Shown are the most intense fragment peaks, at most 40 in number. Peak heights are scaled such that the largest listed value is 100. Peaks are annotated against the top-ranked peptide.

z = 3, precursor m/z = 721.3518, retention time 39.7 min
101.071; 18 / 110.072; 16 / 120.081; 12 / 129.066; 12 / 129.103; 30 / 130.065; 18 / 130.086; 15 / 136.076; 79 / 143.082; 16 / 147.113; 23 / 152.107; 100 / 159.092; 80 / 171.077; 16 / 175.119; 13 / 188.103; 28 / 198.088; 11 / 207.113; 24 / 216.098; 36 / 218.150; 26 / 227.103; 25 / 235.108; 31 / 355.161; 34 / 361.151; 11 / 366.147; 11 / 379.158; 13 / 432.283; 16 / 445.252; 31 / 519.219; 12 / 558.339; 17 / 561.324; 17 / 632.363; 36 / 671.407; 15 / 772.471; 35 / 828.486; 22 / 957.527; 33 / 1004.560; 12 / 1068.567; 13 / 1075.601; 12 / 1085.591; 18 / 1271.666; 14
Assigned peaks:
147.113,y1 +K
218.150,y2 +A
432.283,y4 +TL
561.324,y5 +E
632.363,y6 +A
828.486,y7 +K(cr)
957.527,y8 +E
1085.591,y9 +Q
1271.666,y10 +W
216.098,b2 +NT
379.158,b3 +Y
129.103,y1-H2O
130.086,y1-NH3
1068.567,y9-NH3
198.088,b2-H2O
361.151,b3-H2O
519.219,b5-H2O
188.103,a2
207.113,int. YA-CO
227.103,int. PE
235.108,int. YA
355.161,int. PEQ
101.071,Imm-Q
136.076,Imm-Y
159.092,Imm-W
Putative peptide: NTYASPEQWQEK(cr)AETLAK (99%)
Precursor error: +0.4 ppm
Explained intensity: 67%
Bonds covered: 11 of 17
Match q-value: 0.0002
From protein: Phosphoenolpyruvate carboxykinase (ATP) (pckA, Q8X733)
Location: 498-515
Precursor neutral mass: 2161.034 Da

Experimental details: The sample comes from Escherichia coli. Recorded for this sample: material: whole-cell protein; genotype: wild type; extract: crotonyl-lysine peptide enrichment. Digestion of the proteins employed trypsin. The instrument was Q Exactive, and the fragmentation method was HCD.